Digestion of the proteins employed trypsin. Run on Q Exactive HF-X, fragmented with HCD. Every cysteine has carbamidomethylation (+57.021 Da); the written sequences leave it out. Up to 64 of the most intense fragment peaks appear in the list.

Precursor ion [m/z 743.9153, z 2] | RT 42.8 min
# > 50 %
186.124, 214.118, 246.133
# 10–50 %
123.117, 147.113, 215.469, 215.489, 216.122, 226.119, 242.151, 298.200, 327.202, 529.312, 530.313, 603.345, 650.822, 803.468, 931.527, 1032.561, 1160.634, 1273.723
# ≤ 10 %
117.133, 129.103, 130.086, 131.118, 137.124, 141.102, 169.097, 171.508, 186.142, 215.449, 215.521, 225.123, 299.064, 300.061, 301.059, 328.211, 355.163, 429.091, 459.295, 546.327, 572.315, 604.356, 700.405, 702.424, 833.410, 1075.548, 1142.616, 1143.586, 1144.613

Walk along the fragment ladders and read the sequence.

From precursor m/z 743.9153 and charge 2+, the neutral mass comes to 1485.816 Da.

y series, read from the C-terminus, starting from water plus a proton (19.018):
y1 147.113: +128.095 = K
y? 459.295: +312.182 = an unassigned stretch
y? 546.327: +87.032 = S
y? 603.345: +57.018 = G
y? 702.424: +99.079 = V
y? 803.468: +101.044 = T
y? 931.527: +128.059 = Q
y? 1032.561: +101.034 = T
y? 1160.634: +128.073 = Q
y? 1273.723: +113.089 = L/I
Remainder from the last y ion to MH+: 213.10 = a gap that could be N + V

b ladder (N-terminus first), start = proton (1.007):
b2 214.118: +213.111 = a gap that could be G + R, or N + V
b3 327.202: +113.084 = L/I

Putting the steps together: <gap 213.111>LQTQTVGS<gap 312.182>K. This is not a full sequence. L = Leu or Ile.

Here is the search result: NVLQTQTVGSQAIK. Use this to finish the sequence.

NV accounts for the 213.111 gap (calc. 213.111).
QAI accounts for the 312.182 gap (calc. 312.180).
Its calculated mass is 1485.815 Da, and the precursor gives 1485.816.

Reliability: 99%
Explained peaks:
y1: 147.113
y4: 459.295
y5: 546.327
y6: 603.345
y7: 702.424
y8: 803.468
y9: 931.527
y10: 1032.561
y11: 1160.634
y12: 1273.723
b2: 214.118
b3: 327.202
y1-H2O: 129.103
y1-NH3: 130.086
y11-H2O: 1142.616
y11-NH3: 1143.586
y11-NH3 2+: 572.315
a2: 186.124
int. LQ: 242.151